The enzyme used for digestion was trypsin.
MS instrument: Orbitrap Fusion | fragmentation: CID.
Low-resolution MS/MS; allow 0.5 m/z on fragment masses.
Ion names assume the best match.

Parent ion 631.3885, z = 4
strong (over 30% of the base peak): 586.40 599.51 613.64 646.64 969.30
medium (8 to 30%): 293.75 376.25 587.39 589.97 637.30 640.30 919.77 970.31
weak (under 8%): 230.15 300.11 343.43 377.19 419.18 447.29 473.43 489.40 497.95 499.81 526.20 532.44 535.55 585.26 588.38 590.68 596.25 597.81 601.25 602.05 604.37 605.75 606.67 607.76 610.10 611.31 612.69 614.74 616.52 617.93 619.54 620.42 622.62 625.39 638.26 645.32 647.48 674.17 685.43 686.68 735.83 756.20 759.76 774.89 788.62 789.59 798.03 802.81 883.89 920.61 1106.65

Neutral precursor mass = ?
Take the m/z, subtract 1.00728, multiply what remains by 4, and you get 2521.525 Da.

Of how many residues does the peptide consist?
It contains 16 residues.

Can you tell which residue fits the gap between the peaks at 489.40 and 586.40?
The residue matching the gap of 97.00 is proline (P), residue mass 97.05.

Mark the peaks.
376.25 [y1 +K(+229.16)], 489.40 [y2 +I], 586.40 [y3 +P], 293.75 [y3(2+)], 685.43 [y4 +V], 585.26 [b3 +(+229.16)-IEI], 640.30 [b7(2+)], 589.97 [b11(3+)], 613.64 [b12(3+) +A], 969.30 [b13(2+) +V], 646.64 [b13(3+)], 919.77 [b12(2+) or y6], 377.19 [y1 13C], 587.39 [y3 13C]

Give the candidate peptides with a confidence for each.
  (+229.16)-IEIAQK(+229.16)HPDIYAVPIK(+229.16) (0.99)

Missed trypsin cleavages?
1 in total, after K6.

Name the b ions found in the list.
b3, b7, b11, b12 and b13.

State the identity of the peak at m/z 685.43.
mz=685.43; ion=y4; description=the last 4 residues (VPIK), charge 1+